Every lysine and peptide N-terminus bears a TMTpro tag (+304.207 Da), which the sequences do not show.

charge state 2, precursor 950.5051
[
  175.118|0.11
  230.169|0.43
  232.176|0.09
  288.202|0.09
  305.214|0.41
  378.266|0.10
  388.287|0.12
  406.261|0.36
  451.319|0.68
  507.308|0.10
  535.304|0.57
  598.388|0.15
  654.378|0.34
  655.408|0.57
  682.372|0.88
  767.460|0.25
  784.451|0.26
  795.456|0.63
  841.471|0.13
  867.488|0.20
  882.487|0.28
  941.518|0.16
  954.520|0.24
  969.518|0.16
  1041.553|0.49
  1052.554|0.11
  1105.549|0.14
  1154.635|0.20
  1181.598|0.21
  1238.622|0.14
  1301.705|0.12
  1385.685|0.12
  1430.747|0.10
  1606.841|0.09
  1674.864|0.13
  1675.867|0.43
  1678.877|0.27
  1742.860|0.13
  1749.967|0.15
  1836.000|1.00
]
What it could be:
* TEFISSM[Oxidation]EGFK | 99%
Formula: C73[13C]14H136N14[15N]4O26S
Share of listed intensity explained: 71%
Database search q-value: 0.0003
Protein: Gamma-glutamyl hydrolase (Ggh, Q9Z0L8)
Observed mass: 1898.996 Da
Stretches of unproven order: none
Fragment annotation:
  305.214 cleaved tag
  378.266 a1
  406.261 b1
  451.319 y1
  507.308 a2
  535.304 b2
  598.388 y2
  654.378 a3
  655.408 y3
  682.372 b3
  767.460 a4
  784.451 y4
  795.456 b4
  867.488 y5-CH4SO
  882.487 b5
  941.518 a6
  954.520 y6-CH4SO
  969.518 b6
  1041.553 y7-CH4SO
  1052.554 b7-CH4SO
  1105.549 y7
  1154.635 y8-CH4SO
  1181.598 b8-CH4SO
  1238.622 b9-CH4SO
  1301.705 y9-CH4SO
  1385.685 b10-CH4SO
  1430.747 y10-CH4SO

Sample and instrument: The analysed material came from Mus musculus. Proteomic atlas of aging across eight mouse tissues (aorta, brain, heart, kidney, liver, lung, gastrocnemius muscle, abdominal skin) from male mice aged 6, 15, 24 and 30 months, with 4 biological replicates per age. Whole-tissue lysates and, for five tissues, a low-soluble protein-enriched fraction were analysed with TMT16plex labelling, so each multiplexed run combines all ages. Experimental condition: strain: C57BL/6J; genotype: wild type; mixed in run: ages 6, 15, 24 and 30 months. Cleavage enzyme: trypsin. Instrument of acquisition: Orbitrap Fusion Lumos.